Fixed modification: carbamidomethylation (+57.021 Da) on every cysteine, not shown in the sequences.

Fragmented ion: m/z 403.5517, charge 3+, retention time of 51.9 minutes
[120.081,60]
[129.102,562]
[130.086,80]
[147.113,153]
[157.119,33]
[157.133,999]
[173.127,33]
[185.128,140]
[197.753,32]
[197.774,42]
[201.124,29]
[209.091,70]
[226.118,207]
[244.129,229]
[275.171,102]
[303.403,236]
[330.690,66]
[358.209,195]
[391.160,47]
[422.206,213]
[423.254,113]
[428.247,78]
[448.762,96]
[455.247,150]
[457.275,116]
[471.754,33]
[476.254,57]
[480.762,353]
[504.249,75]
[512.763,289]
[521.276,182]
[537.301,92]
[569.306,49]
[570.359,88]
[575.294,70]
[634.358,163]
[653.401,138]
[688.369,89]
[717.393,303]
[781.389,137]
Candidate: AIDKM[+15.9949]IVM[+15.9949]GAK - high, 95%
Calculated monoisotopic mass: 1207.6305 Da
Intensity explained: 80%
Bond coverage: 9 of 10
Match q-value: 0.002
Measured neutral mass: 1207.633 Da
Labelled peaks:
129.102  y1-H2O+
130.086  y1-NH3+
147.113  y1+
157.133  a2+
185.128  b2+
201.124  y2-NH3+
244.129  DK internal
275.171  y3+
358.209  y4-CH4SO+
422.206  y4+
428.247  b4+
455.247  y8++
457.275  y5-CH4SO+
480.762  y9-CH4SO++
504.249  y5-NH3+
512.763  y9++
521.276  y5+
537.301  y10-CH4SO++
569.306  y10++
570.359  y6-CH4SO+
575.294  b5+
634.358  y6+
688.369  b6+
717.393  y7-CH4SO+
781.389  y7+

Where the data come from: Protease: trypsin. Precursors were fragmented using HCD.